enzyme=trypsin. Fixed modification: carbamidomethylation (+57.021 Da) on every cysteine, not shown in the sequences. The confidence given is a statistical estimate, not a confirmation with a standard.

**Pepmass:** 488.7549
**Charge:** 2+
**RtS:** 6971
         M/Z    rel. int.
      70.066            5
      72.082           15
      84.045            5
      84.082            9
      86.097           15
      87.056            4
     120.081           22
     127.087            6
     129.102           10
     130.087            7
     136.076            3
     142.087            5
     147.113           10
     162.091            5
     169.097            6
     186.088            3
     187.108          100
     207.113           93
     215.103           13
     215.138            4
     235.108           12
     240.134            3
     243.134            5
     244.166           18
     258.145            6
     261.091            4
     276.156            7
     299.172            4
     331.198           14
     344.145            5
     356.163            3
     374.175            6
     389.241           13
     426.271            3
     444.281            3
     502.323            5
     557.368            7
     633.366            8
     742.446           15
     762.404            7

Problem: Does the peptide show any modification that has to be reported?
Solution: Nope.

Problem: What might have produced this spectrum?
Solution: DVEMILEK [near certain]

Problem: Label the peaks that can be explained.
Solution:
72.082  immonium V
84.045  immonium E-H2O
84.082  immonium K-NH3
86.097  immonium L/I
129.102  y1-H2O
130.087  y1-NH3
147.113  y1
187.108  a2
215.103  b2
215.138  int LE-CO
243.134  int LE
258.145  y2-H2O
261.091  int EM
276.156  y2
344.145  b3
356.163  int EMI-H2O
374.175  int EMI
389.241  y3
502.323  y4
633.366  y5
762.404  y6
Probably mixed in: SFGQLLSPK, 2+, precursor 488.78. Ions: b2 235.108, y2 244.166, y3 331.198, y4 444.281, y5 557.368, y7 742.446